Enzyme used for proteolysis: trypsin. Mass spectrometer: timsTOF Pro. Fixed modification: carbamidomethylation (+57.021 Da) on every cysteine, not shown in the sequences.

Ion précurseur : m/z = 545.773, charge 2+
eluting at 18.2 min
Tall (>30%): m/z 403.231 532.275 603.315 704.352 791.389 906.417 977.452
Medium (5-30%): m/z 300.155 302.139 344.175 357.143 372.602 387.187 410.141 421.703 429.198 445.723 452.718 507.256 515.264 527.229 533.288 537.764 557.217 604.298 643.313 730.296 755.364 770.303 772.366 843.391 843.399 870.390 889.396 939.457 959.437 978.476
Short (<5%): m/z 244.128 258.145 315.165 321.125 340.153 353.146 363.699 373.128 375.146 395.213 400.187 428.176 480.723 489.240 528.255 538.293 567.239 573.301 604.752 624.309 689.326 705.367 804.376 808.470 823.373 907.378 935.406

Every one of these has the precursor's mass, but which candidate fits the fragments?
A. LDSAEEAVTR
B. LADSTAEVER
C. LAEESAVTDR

Candidate B. Totals of matched b and y ions: 4 for A, 9 for B and 3 for C.

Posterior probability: 99%
Interpreted peaks: y8 906.417; y5 603.315; y7 791.389; y4 532.275; y9 977.452; y6 704.352; y3 403.231; b3 300.155; y9-H2O 959.437; b4 387.187; y8-NH3 889.396; internal AEVE 429.198; y6-NH3(2+) 344.175; y9-NH3(2+) 480.723